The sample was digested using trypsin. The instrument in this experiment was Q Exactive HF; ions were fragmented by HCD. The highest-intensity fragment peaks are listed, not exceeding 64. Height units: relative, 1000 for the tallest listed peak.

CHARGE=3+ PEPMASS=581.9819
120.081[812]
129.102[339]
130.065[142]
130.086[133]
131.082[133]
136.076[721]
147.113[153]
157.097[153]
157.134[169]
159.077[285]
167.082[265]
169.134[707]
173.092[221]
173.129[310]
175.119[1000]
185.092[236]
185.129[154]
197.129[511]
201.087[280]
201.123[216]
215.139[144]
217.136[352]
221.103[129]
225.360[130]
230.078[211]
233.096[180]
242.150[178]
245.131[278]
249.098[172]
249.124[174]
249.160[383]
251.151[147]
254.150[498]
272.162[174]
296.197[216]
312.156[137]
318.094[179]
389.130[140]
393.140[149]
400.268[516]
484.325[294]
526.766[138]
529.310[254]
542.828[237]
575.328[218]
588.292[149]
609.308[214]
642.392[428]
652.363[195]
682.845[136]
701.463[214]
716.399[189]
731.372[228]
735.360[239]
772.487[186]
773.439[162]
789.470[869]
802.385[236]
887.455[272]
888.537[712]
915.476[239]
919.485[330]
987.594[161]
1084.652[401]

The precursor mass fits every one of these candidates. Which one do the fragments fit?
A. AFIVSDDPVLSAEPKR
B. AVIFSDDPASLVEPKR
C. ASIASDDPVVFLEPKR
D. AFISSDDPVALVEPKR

Which one? C, ASIASDDPVVFLEPKR. Matched ions (b and y): 3 for A, 3 for B, 11 for C and 3 for D.

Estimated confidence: 0.99
Annotation: 120.081 is Imm-F | 131.082 is a2 | 159.077 is b2 | 175.119 is y1 | 254.150 is b3-H2O | 272.162 is b3 | 296.197 is internal PVV | 312.156 is internal DPV | 318.094 is internal SDD | 389.130 is internal ASDD | 400.268 is y3 | 529.310 is y4 | 542.828 is y9++ | 642.392 is y5 | 789.470 is y6 | 888.537 is y7 | 987.594 is y8 | 1084.652 is y9